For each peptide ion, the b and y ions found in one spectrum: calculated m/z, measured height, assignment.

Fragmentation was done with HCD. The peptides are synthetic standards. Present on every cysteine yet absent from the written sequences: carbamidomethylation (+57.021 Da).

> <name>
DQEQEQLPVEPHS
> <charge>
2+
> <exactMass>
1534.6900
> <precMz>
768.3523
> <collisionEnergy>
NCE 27
106.050   8 y1
243.109   71 y2
244.093   210 b2
340.162   378 y3
373.135   113 b3
469.204   99 y4
501.194   67 b4
568.273   29 y5
582.288   16 y10^2+
630.237   123 b5
665.325   999 y6
758.295   90 b6
778.409   180 y7
871.379   173 b7
906.468   61 y8
1035.510   126 y9
1163.569   41 y10
1196.543   17 b10
1292.612   45 y11
1293.596   21 b11

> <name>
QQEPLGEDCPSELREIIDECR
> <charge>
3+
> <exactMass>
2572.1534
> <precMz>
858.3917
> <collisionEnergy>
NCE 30
175.119   19 y1
257.124   122 b2
335.150   94 y2
386.167   110 b3
464.192   146 y3
545.769   23 y8^2+
602.311   70 y9^2+
666.832   9 y10^2+
692.303   29 y5
710.348   12 y11^2+
758.875   149 y12^2+
805.387   12 y6
838.890   407 y13^2+
896.404   227 y14^2+
897.395   76 b8
934.430   11 y7
960.925   122 y15^2+
989.436   689 y16^2+
1045.978   126 y17^2+
1094.504   999 y18^2+
1159.025   198 y19^2+

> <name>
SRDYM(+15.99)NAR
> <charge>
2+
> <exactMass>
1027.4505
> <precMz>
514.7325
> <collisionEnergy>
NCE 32
175.119   999 y1
244.140   111 b2
246.156   88 y2
359.167   408 b3
360.199   76 y3
522.231   97 b4
669.266   90 b5
670.298   88 y5
783.309   85 b6
785.325   341 y6
854.346   86 b7

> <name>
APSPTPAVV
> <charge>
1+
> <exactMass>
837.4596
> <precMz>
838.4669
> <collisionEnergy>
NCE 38
169.097   999 b2
217.155   281 y2
256.129   206 b3
353.182   145 b4
385.245   683 y4

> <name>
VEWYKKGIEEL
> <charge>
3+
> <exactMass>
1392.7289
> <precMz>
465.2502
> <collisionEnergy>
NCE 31
132.102   999 y1
229.118   651 b2
261.145   32 y2
415.198   130 b3
490.277   27 y8^2+
560.293   25 y5
567.303   27 b9^2+
578.261   35 b4
583.316   156 y9^2+
631.824   61 b10^2+
647.838   149 y10^2+
688.388   117 y6
816.483   173 y7
979.546   200 y8

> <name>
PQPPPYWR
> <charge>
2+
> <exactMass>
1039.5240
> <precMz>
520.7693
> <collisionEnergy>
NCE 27
175.119   10 y1
226.119   452 b2
311.161   20 y4^2+
323.171   5 b3
359.687   107 y5^2+
361.198   4 y2
408.214   549 y6^2+
621.314   49 y4
718.367   98 y5
815.420   999 y6
866.420   2 b7
943.478   9 y7

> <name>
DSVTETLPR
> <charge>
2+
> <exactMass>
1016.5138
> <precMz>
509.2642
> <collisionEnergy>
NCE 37
175.119   83 y1
203.066   199 b2
272.172   234 y2
302.135   25 b3
358.701   5 y6^2+
385.256   89 y3
403.182   30 b4
486.303   464 y4
615.346   369 y5
716.394   999 y6
815.462   124 y7
902.494   4 y8

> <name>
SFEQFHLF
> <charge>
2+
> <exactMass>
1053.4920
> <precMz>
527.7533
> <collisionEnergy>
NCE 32
166.086   185 y1
235.108   710 b2
279.170   117 y2
364.150   93 b3
416.229   646 y3
563.298   366 y4
639.277   30 b5
691.356   275 y5
776.336   51 b6
820.399   999 y6
967.467   38 y7

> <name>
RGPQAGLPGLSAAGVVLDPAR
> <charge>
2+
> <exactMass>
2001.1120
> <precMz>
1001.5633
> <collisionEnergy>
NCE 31
175.119   147 y1
343.209   999 y3
617.339   28 b14^2+
666.873   21 b15^2+
680.384   49 b7
1176.648   20 b13
1322.743   61 y14
1431.807   18 b16
1492.848   13 y16
1544.891   18 b17
1659.918   756 b18
1828.008   20 b20
1846.018   24 y20

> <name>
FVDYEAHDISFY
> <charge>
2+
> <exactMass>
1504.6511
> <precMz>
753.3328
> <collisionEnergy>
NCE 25
182.081   714 y1
247.144   541 b2
329.150   761 y2
362.171   310 b3
416.182   127 y3
489.204   58 b8^2+
525.234   36 b4
529.266   8 y4
545.746   49 b9^2+
589.262   162 b10^2+
654.277   77 b5
662.796   77 b11^2+
679.799   10 y11^2+
725.314   38 b6
781.352   109 y6
852.389   133 y7
862.373   87 b7
977.400   310 b8
981.431   130 y8
1090.484   691 b9
1144.495   192 y9
1177.516   999 b10
1259.521   952 y10
1324.584   291 b11
1358.590   62 y11

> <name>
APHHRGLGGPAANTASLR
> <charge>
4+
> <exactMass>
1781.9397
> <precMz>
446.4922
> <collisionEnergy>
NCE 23
169.097   18 b2
175.119   45 y1
188.121   6 y3^2+
274.164   23 y5^2+
288.203   56 y2
306.156   11 b3
327.511   10 b10^3+
331.185   22 y6^2+
374.869   7 b12^3+
375.235   463 y3
385.214   27 b7^2+
442.236   999 b9^2+
446.272   563 y4
446.566   170 b14^3+
490.762   30 b10^2+
526.281   633 b11^2+
547.320   166 y5
561.799   487 b12^2+
571.308   10 y17^3+
618.821   364 b13^2+
661.363   64 y6
669.345   53 b14^2+
883.465   9 b9

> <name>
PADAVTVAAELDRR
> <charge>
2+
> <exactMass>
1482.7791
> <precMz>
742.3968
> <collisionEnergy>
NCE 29
169.097   39 b2
175.119   228 y1
284.124   177 b3
331.220   826 y2
355.161   306 b4
446.247   18 y3
454.230   200 b5
515.786   53 y9^2+
555.277   86 b6
559.331   68 y4
565.320   45 y10^2+
600.838   999 y11^2+
654.346   58 b7
655.341   15 b13^2+
658.352   136 y12^2+
688.374   13 y5
693.870   62 y13^2+
725.383   86 b8
759.411   51 y6
796.420   32 b9
830.448   99 y7
925.463   49 b10
929.516   41 y8
1030.564   109 y9
1038.547   18 b11
1129.632   36 y10
1153.573   210 b12
1309.675   70 b13

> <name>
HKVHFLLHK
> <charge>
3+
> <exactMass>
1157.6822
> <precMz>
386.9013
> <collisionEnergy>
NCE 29
147.113   682 y1
251.648   999 b4^2+
266.161   448 b2
284.172   448 y2
325.182   588 b5^2+
381.724   362 b6^2+
438.266   351 b7^2+
502.288   282 b4
506.796   288 b8^2+
510.340   319 y4
657.408   377 y5
875.525   324 b7

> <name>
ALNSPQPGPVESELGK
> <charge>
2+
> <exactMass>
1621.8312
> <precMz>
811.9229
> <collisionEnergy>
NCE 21
147.113   46 y1
185.128   85 b2
204.134   193 y2
299.171   194 b3
317.218   100 y3
386.203   565 b4
446.261   32 y4
483.256   49 b5
506.769   18 y10^2+
533.293   116 y5
570.798   11 y11^2+
611.315   687 b6
619.325   915 y12^2+
662.336   96 y6
662.841   342 y13^2+
708.367   26 b7
719.862   385 y14^2+
761.404   8 y7
765.389   61 b8
776.404   46 y15^2+
858.457   90 y8
862.442   5 b9
915.478   65 y9
961.510   48 b10
1012.531   999 y10
1090.553   52 b11
1140.589   48 y11
1177.585   16 b12
1237.642   627 y12
1306.627   46 b13
1324.674   108 y13
1419.711   82 b14
1476.733   27 b15